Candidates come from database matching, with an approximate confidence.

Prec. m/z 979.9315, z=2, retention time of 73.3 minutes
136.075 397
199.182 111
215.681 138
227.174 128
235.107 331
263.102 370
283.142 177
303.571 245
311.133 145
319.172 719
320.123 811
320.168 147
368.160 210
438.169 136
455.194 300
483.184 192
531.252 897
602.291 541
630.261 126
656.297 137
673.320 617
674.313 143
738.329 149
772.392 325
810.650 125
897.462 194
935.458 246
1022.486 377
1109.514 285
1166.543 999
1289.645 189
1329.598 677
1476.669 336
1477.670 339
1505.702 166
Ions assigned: 319.172 [y3+], 531.252 [y5+], 602.291 [y6+], 673.320 [y7+], 772.392 [y8+], 935.458 [y9+], 1022.486 [y10+], 1109.514 [y11+], 1166.543 [y12+], 1329.598 [y13+], 1476.669 [y14+], 263.102 [b2+], 320.123 [b3+], 483.184 [b4+], 630.261 [b5+], 656.297 [y7-NH3+], 235.107 [a2+], 455.194 [a4+], 368.160 [internal-FGY], 136.075 [imm(Y)], 1477.670 [y14+ isotope]
Peptide matches:
1) DFGYFYGSSYVAAPDGSR | secure, 99%
Modifications: none
Theoretical neutral mass: 1957.8483 Da
Explained intensity: 81%
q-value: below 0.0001
Source protein: Beta-ureidopropionase (UPB1, A7MBE8)
Protein positions: 309-326
Precursor neutral mass: 1957.848 Da

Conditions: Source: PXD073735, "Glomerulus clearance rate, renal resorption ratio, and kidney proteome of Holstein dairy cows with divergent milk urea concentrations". Species: Bos taurus. Conditions of this sample: strain: German Holstein; material: kidney cortex and medulla; medium: total mixed ration, 15% crude protein. The proteins underwent trypsin digestion. Tandem mass spectra were obtained on Q Exactive HF.